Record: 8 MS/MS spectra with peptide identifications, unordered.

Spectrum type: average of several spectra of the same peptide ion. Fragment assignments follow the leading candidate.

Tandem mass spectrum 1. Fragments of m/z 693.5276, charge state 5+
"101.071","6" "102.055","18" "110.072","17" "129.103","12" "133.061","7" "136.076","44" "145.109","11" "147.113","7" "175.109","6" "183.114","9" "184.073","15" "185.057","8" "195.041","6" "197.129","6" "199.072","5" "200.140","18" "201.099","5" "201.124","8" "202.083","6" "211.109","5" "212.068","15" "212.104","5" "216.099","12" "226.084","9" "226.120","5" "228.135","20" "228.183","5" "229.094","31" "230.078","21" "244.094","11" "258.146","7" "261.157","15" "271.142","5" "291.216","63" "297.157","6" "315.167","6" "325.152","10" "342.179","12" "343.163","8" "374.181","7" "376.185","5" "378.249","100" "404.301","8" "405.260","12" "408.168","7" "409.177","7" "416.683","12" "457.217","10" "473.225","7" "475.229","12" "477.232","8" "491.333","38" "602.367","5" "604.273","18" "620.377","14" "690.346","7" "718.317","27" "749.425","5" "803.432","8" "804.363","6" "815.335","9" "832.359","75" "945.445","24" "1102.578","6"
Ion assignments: 291.216: y(1); 378.249: y(2); 491.333: y(3); 620.377: y(4); 749.425: y(5); 374.181: b(2); 475.229: b(3); 604.273: b(4); 718.317: b(5); 832.359: b(6); 945.445: b(7); 602.367: y(4)-18; 457.217: b(3)-18; 815.335: b(6)-17; 804.363: a(6); 183.114: int IS-18; 200.140: int NI-28; 201.099: int NN-28; 201.124: int IS; 202.083: int DN-28; 216.099: int NT; 226.084: int EN-18; 228.135: int NI; 229.094: int NN; 230.078: int DN; 244.094: int EN; 342.179: int NNI; 343.163: int NID; 102.055: imm E; 110.072: imm H; 136.076: imm Y; 145.109: cleaved tag
Assignment: (+144.10)-DNTENNIINNIDDDNIHNNYTNEEISK(+144.10) (0.90)
Formula: C137[13C]6H223N41[15N]2O57

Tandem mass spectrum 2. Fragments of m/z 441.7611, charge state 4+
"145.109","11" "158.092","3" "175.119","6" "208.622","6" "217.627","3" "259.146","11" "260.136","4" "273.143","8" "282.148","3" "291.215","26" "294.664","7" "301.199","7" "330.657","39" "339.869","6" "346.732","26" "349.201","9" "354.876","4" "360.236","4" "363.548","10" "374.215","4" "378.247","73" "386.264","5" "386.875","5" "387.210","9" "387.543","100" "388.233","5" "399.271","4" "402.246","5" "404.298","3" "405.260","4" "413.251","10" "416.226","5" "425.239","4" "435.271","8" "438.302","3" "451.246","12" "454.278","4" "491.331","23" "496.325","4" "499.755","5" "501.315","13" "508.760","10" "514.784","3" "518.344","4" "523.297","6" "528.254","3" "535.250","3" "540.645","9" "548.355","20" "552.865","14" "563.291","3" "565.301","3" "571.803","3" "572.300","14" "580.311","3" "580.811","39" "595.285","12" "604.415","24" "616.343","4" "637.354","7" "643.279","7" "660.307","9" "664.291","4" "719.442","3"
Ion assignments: 291.215: y(1); 378.247: y(2); 491.331: y(3); 604.415: y(4); 719.442: y(5); 496.325: y(6)^2+; 552.865: y(7)^2+; 260.136: b(1); 208.622: b(2)^2+; 273.143: b(3)^2+; 660.307: b(4); 330.657: b(4)^2+; 523.297: b(6)^2+; 349.201: b(6)^3+; 580.811: b(7)^2+; 387.543: b(7)^3+; 637.354: b(8)^2+; 425.239: b(8)^3+; 360.236: y(2)-18; 528.254: b(3)-17; 643.279: b(4)-17; 514.784: b(6)-17^2+; 571.803: b(7)-18^2+; 572.300: b(7)-17^2+; 388.233: int K(+144.10)D; 501.315: int DIK(+144.10); 616.343: int DIK(+144.10)D; 145.109: cleaved tag
Assignment: (+144.10)-DREDIK(+144.10)DIISK(+144.10) (0.99)
Formula: C68[13C]9H134N19[15N]3O24

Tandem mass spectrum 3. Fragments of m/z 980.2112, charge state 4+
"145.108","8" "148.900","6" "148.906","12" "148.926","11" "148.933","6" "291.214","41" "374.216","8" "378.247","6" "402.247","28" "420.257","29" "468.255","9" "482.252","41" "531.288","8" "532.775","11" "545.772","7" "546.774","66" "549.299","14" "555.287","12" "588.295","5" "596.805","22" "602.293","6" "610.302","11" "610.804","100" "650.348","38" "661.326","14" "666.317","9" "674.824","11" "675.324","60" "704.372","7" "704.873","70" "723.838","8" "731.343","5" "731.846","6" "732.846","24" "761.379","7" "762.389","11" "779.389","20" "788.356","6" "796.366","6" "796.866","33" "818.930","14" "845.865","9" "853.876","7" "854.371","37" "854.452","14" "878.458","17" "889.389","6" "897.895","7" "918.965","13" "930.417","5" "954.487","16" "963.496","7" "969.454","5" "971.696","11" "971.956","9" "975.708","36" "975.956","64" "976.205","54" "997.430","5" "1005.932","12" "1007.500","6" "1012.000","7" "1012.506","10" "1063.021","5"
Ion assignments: 291.214: y(1); 420.257: y(2); 549.299: y(3); 650.348: y(4); 779.389: y(5); 878.458: y(6); 1007.500: y(7); 704.873: y(9)^2+; 762.389: y(10)^2+; 818.930: y(11)^2+; 854.452: y(12)^2+; 918.965: y(13)^2+; 954.487: y(14)^2+; 1012.000: y(15)^2+; 374.216: b(4)^2+; 963.496: b(6); 482.252: b(6)^2+; 546.774: b(7)^2+; 610.804: b(8)^2+; 675.324: b(9)^2+; 796.866: b(11)^2+; 897.895: b(13)^2+; 1005.932: b(15)^2+; 402.247: y(2)-18; 531.288: y(3)-18; 761.379: y(5)-18; 602.293: b(8)-17^2+; 666.317: b(9)-18^2+; 723.838: b(10)-17^2+; 788.356: b(11)-17^2+; 845.865: b(12)-17^2+; 889.389: b(13)-17^2+; 975.708: precursor-18^4+; 975.956: precursor-17^4+; 145.108: cleaved tag; 976.205: precursor-17^4+ isotope; 1012.506: y(15)^2+ isotope
Assignment: (+144.10)-ENSK(+144.10)SEEQENEDSTDAEAIDK(+144.10)EEVETEEK(+144.10) (0.99)
Formula: C148[13C]12H257N39[15N]4O70

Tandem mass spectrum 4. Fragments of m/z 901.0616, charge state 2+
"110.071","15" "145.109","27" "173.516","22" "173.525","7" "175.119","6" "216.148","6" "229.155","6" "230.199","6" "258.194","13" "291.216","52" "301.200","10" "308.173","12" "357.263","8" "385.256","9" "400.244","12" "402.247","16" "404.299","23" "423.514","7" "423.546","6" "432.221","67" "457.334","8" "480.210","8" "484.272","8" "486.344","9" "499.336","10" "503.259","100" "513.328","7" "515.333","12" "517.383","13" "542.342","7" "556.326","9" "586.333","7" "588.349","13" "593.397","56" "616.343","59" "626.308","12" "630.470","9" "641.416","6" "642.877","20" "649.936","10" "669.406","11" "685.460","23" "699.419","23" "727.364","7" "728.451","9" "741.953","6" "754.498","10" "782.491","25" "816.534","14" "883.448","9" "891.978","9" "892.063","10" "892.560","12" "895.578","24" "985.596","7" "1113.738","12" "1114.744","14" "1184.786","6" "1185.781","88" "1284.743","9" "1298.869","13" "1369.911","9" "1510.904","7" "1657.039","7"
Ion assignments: 291.216: y(1); 404.299: y(2); 517.383: y(3); 630.470: y(4); 816.534: y(6); 1185.781: y(8); 593.397: y(8)^2+; 1298.869: y(9); 649.936: y(9)^2+; 1369.911: y(10); 685.460: y(10)^2+; 216.148: b(1); 432.221: b(3); 503.259: b(4); 616.343: b(5); 985.596: b(7); 586.333: b(9)^2+; 1284.743: b(10); 642.877: b(10)^2+; 699.419: b(11)^2+; 1510.904: b(12); 641.416: y(9)-17^2+; 588.349: a(5); 892.063: precursor-18^2+; 892.560: precursor-17^2+; 556.326: int PK(+144.10)GE; 669.406: int PK(+144.10)GEL; 782.491: int PK(+144.10)GELL; 145.109: cleaved tag
Assignment: (+144.10)-ATDALPK(+144.10)GELLIK(+144.10) (0.99)
Formula: C74[13C]9H145N18[15N]3O22

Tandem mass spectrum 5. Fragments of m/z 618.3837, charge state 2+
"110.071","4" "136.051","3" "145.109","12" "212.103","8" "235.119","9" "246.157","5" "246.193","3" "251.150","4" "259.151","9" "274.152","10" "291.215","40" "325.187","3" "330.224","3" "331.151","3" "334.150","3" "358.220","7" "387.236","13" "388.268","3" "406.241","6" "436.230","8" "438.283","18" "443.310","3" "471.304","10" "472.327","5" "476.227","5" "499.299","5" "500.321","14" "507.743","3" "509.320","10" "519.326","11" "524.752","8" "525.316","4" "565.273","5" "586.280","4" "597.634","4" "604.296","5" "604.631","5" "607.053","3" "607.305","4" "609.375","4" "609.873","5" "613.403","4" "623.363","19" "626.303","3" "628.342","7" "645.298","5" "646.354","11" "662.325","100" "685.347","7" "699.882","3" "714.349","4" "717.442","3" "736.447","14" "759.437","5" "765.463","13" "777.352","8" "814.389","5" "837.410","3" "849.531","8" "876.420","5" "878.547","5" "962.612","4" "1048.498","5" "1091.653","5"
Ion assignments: 291.215: y(1); 438.283: y(2); 509.320: y(3); 623.363: y(4); 736.447: y(5); 849.531: y(6); 962.612: y(7); 274.152: b(1); 387.236: b(2); 500.321: b(3); 613.403: b(4); 246.157: a(1); 472.327: a(3); 609.375: precursor-18^2+; 609.873: precursor-17^2+; 145.109: cleaved tag
Assignment: (+144.10)-EIIINAFK(+144.10) (0.99)
Formula: C53[13C]6H98N12[15N]2O14

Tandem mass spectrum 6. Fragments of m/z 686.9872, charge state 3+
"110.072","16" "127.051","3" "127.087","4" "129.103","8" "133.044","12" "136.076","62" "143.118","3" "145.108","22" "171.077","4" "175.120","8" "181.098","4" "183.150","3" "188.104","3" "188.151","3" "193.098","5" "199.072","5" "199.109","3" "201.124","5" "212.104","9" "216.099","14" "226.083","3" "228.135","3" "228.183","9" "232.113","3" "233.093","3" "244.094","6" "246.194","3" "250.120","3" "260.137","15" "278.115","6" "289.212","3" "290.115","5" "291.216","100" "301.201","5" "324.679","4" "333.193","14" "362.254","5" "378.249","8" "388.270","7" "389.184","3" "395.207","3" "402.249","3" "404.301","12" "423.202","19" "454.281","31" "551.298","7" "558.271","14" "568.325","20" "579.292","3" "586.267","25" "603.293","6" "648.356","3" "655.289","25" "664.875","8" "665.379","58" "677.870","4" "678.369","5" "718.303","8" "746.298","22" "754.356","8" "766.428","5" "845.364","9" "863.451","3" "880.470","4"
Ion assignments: 291.216: y(1); 454.281: y(2); 568.325: y(3); 665.379: y(4); 333.193: y(4)^2+; 766.428: y(5); 880.470: y(6); 260.137: b(1); 423.202: b(2); 586.267: b(3); 746.298: b(4); 845.364: b(5); 551.298: y(3)-17; 648.356: y(4)-17; 324.679: y(4)-17^2+; 863.451: y(6)-17; 395.207: a(2); 558.271: a(3); 718.303: a(4); 181.098: int TP-18; 188.104: int NT-28; 199.109: int TP; 212.104: int PN; 216.099: int NT; 250.120: int YN-28; 278.115: int YN; 133.044: imm C(cam); 136.076: imm Y; 145.108: cleaved tag
Assignment: (+144.10)-DYYC(+57.02)VNGYNTPNYK(+144.10) (0.99)
Formula: C87[13C]6H131N21[15N]2O28S

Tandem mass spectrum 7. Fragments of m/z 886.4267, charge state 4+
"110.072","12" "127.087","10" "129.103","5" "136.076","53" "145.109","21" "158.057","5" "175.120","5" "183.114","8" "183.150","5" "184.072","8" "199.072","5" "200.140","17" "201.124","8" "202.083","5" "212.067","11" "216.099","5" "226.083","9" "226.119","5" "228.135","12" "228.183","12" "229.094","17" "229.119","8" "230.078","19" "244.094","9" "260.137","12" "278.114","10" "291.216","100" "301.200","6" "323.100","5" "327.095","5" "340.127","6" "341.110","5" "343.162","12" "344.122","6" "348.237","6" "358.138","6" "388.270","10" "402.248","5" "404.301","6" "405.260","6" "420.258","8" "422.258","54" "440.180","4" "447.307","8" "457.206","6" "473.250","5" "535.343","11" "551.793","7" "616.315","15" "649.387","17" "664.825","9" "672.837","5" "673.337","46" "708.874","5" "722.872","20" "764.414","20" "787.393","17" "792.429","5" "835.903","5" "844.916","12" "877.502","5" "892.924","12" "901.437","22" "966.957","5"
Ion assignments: 291.216: y(1); 422.258: y(2); 535.343: y(3); 649.387: y(4); 764.414: y(5); 877.502: y(6); 260.137: b(1); 473.250: b(3); 551.793: b(7)^2+; 616.315: b(8)^2+; 673.337: b(9)^2+; 722.872: b(10)^2+; 787.393: b(11)^2+; 901.437: b(13)^2+; 966.957: b(14)^2+; 664.825: b(9)-17^2+; 835.903: b(12)-17^2+; 892.924: b(13)-17^2+; 200.140: int NI-28; 201.124: int VE-28; 202.083: int DN-28; 216.099: int NE-28; 226.083: int NE-18; 228.135: int NI; 229.094: int NN; 229.119: int VE; 230.078: int DN; 244.094: int NE; 278.114: int YN; 340.127: int NNE-18; 343.162: int VNE; 344.122: int DNN; 358.138: int NNE; 402.248: int EK(+144.10); 457.206: int NENV; 136.076: imm Y; 145.109: cleaved tag
Assignment: (+144.10)-DVNEK(+144.10)NNENVENNMYNIDNNIDNIMK(+144.10) (0.99)
Formula: C138[13C]9H236N41[15N]3O53S2

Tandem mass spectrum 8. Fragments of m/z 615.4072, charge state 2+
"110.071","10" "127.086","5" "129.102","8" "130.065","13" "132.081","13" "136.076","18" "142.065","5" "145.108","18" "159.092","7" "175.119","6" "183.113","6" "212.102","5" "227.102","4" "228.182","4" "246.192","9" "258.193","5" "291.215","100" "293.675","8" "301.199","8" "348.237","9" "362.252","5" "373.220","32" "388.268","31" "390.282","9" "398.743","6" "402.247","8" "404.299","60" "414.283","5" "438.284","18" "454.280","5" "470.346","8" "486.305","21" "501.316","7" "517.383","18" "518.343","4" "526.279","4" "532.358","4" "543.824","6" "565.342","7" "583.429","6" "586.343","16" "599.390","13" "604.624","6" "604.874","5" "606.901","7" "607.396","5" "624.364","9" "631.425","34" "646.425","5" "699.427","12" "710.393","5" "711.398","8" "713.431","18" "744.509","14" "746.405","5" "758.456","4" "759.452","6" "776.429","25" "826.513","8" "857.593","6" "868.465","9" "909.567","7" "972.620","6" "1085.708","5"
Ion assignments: 291.215: y(1); 404.299: y(2); 517.383: y(3); 631.425: y(4); 744.509: y(5); 857.593: y(6); 373.220: b(2); 486.305: b(3); 599.390: b(4); 713.431: b(5); 826.513: b(6); 145.108: cleaved tag
Assignment: (+144.10)-DLLINILK(+144.10) (0.98)
Formula: C52[13C]6H104N12[15N]2O14

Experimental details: The biological material was derived from Plasmodium falciparum. The fragmentation method was HCD.